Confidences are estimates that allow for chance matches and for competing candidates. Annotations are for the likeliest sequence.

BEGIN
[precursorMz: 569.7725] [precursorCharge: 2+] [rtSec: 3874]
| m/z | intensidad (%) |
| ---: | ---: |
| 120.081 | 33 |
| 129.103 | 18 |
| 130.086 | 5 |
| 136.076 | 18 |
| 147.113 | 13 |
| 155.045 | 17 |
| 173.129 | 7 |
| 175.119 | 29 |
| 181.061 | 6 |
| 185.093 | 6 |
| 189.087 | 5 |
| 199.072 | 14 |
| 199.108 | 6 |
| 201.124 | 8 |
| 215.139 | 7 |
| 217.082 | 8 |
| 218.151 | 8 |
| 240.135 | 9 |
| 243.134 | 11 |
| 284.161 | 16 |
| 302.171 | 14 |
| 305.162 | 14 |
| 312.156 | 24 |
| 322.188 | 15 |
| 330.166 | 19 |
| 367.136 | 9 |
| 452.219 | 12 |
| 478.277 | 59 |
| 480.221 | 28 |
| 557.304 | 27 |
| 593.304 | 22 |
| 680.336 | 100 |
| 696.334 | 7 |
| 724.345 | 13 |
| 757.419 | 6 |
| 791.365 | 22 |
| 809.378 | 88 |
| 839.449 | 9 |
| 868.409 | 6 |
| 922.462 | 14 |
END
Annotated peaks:
175.12  y1 +R
322.19  y2 +F
478.28  y4 +GV
593.30  y5 +D
680.34  y6 +S
809.38  y7 +E
922.46  y8 +L
217.08  b2 +[+27.9949]-TS
330.17  b3 +L
305.16  y2-NH3
791.37  y7-H2O
199.07  b2-H2O
312.16  b3-H2O
189.09  a2
302.17  a3
173.13  internal SL-CO
201.12  internal SL
215.14  internal LE-CO
243.13  internal LE
120.08  Imm-F
Putative peptide: [+27.9949]-TSLESDGVFR [0.85]
Mass error: +0.2 ppm | Cleavages seen: 7 of 9 | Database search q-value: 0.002 | Observed mass: 1137.530 Da | Order not fixed by the main ion series: T1-S2, G7-V8

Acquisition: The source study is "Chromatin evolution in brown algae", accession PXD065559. Conditions of this sample: organism: Undaria pinnatifida; medium: Provasoli enriched seawater; extract: acid-extracted histones, in-gel trypsin digest; method: Orbitrap Astral, data-dependent acquisition. Digestion: trypsin. MS2 fragmentation method: HCD.